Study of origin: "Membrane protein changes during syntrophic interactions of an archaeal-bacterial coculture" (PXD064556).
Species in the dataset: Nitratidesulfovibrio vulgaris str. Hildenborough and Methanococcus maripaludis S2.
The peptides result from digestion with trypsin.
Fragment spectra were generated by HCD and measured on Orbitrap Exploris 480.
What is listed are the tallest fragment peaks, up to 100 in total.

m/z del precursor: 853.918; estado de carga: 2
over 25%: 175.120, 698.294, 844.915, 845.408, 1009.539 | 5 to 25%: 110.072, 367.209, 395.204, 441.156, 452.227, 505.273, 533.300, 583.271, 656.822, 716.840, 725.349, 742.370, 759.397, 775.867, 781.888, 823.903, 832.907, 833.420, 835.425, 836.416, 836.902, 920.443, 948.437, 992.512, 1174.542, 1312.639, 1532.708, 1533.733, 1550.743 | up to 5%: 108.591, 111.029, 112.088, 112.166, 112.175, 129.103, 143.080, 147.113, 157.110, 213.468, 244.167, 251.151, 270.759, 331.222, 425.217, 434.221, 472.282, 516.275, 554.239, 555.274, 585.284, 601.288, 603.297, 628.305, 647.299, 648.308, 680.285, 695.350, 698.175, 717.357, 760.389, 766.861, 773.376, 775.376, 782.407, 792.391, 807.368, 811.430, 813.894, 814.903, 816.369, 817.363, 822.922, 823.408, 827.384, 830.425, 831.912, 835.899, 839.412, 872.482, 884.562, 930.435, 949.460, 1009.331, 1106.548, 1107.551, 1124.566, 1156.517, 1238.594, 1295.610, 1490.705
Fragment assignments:
- 175.120: y1
- 331.222: y2
- 533.300: y4
- 759.397: y6
- 872.482: y7
- 1009.539: y8
- 505.273: y8++
- 1124.566: y9
- 628.305: y10++
- 1312.639: y11
- 656.822: y11++
- 725.349: y12++
- 781.888: y13++
- 395.204: b4
- 452.227: b5
- 583.271: b6
- 698.294: b7
- 948.437: b9
- 1174.542: b11
- 1532.708: b14
- 766.861: b14++
- 157.110: y1-H2O
- 516.275: y4-NH3
- 742.370: y6-NH3
- 992.512: y8-NH3
- 1106.548: y9-H2O
- 1107.551: y9-NH3
- 1238.594: y10-NH3
- 1295.610: y11-NH3
- 648.308: y11-NH3++
- 716.840: y12-NH3++
- 773.376: y13-NH3++
- 434.221: b5-H2O
- 680.285: b7-H2O
- 930.435: b9-H2O
- 1156.517: b11-H2O
- 367.209: a4
- 555.274: a6
- 920.443: a9
- 844.915: precursor-H2O++
- 845.408: precursor-NH3++
- 251.151: internal IH
- 441.156: internal HGMD
- 585.284: internal PEAMR
- 110.072: imm H
- 112.088: imm R-NH3
First choice: GSIHGMDHLPEAMRR
Estimated confidence: 99%
PTMs: none | Formula: C70H115N25O21S2 | Share of listed intensity explained: 78% | Backbone bonds with an ion: 11 of 14 | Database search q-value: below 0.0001 | Taxon: Nitratidesulfovibrio vulgaris | Measured neutral mass: 1705.821 Da